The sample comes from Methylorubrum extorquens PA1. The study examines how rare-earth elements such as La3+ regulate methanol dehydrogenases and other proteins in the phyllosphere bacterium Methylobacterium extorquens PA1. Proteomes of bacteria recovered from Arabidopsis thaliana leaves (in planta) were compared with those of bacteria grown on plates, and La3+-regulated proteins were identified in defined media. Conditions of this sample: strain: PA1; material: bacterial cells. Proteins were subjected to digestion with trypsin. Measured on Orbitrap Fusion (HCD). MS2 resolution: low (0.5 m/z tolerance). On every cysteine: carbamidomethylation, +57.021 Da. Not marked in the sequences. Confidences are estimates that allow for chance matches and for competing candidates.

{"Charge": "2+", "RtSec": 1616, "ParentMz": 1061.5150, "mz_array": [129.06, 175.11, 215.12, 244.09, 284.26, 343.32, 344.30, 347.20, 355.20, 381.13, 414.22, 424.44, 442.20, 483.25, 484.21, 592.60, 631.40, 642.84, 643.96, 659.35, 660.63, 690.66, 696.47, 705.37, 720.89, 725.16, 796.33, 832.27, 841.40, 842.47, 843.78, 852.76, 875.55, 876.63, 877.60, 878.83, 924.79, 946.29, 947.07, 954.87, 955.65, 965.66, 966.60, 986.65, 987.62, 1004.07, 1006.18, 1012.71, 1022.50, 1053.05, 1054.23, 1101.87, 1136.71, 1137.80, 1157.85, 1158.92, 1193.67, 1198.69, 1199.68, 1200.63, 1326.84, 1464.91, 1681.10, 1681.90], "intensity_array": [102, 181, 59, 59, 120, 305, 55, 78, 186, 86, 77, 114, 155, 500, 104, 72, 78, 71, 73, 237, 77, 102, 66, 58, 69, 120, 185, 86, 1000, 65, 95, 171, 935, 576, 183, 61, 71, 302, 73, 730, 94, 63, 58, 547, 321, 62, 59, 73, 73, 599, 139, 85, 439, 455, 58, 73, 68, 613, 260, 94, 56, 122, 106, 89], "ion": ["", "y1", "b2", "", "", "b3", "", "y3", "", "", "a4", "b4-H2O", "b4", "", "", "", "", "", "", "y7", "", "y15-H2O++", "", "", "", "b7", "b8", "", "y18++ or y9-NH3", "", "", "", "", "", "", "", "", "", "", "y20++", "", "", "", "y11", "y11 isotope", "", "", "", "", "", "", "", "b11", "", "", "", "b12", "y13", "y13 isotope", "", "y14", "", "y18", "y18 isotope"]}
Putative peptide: VDQVPEGAKPN(deam)GAAQPAGSGDR
Confidence: good, 95%
Also possible: n/a
PTMs: deamidation on N11 | Chemical formula: C87H140N28O34 | Calculated monoisotopic mass: 2121.0087 Da | Precursor mass error: +3.2 ppm | Bond coverage: 11 of 21 | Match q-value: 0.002 | Observed mass: 2121.015 Da